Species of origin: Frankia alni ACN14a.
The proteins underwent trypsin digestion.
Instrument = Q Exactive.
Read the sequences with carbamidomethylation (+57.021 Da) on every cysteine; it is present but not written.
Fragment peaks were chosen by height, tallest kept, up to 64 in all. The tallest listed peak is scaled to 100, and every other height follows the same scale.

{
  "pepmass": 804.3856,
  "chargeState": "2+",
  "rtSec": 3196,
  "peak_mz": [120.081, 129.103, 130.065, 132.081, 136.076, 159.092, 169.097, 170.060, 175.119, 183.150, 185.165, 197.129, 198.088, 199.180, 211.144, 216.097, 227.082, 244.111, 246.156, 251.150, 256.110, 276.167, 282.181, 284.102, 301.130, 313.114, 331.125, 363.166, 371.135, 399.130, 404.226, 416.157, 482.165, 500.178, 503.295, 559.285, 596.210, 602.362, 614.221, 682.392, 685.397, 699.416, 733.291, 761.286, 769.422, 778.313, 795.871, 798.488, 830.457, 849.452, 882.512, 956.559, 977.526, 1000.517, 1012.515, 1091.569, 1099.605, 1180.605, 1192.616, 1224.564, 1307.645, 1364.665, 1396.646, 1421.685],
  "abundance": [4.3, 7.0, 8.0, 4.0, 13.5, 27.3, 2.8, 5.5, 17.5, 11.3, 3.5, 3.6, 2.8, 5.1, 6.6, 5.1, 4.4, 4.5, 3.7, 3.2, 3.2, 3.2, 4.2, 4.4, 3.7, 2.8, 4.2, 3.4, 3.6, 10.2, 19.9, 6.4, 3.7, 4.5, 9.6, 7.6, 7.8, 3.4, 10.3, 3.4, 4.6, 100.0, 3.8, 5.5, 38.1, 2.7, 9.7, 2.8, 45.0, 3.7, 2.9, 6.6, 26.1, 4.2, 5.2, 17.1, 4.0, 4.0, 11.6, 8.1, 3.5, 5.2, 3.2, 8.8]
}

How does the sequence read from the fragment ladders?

The precursor at m/z 804.3856, charge 2+, has a neutral mass of 1606.757 Da.

y ions read from the C-terminal end; the starting point is water plus a proton (19.018):
y1 175.119: +156.101 = R
y2 276.167: +101.048 = T
y? 404.226: +128.059 = possibly Q, or A + G (order not shown)
y? 503.295: +99.069 = V
y? 602.362: +99.067 = V
y? 699.416: +97.054 = P
y? 830.457: +131.041 = M
y? 977.526: +147.069 = F
y? 1091.569: +114.043 = N
y? 1192.616: +101.047 = T
y? 1307.645: +115.029 = D
y? 1364.665: +57.020 = G
y? 1421.685: +57.020 = G
The gap from the last y ion to the whole peptide (MH+) is 186.08, which corresponds to W

b ions, from the N-terminus, starting at a proton (1.007):
b2 244.111: +243.104 = possibly D + K, or D + Q, or E + N, or G + W (order not shown)
b3 301.130: +57.019 = G
b4 416.157: +115.027 = D
b? 778.313: +362.156 = a gap of unknown composition

Combined: WGGDTNFMPVV[128.059]TR. These steps give only the mass of each gap.

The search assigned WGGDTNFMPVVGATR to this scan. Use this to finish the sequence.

GA accounts for the 128.059 gap (calc. 128.059).
Whole peptide: calculated 1606.756 Da, measured 1606.757.

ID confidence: 0.99
Annotated peaks: F immonium 120.081, W immonium 159.092, y1 175.119, int(PV) 197.129, int(TN-H2O) 198.088, int(TN) 216.097, b2 244.111, y2 276.167, b3 301.130, int(DTN-H2O) 313.114, int(DTN) 331.125, int(TNF) 363.166, y4 404.226, b4 416.157, y5 503.295, y6 602.362, b6-NH3 614.221, y7-NH3 682.392, y7 699.416, b7-NH3 761.286, b7 778.313, prec-NH3++ 795.871, y8 830.457, y9 977.526, y10 1091.569, y11 1192.616, y12 1307.645, y13 1364.665, y14 1421.685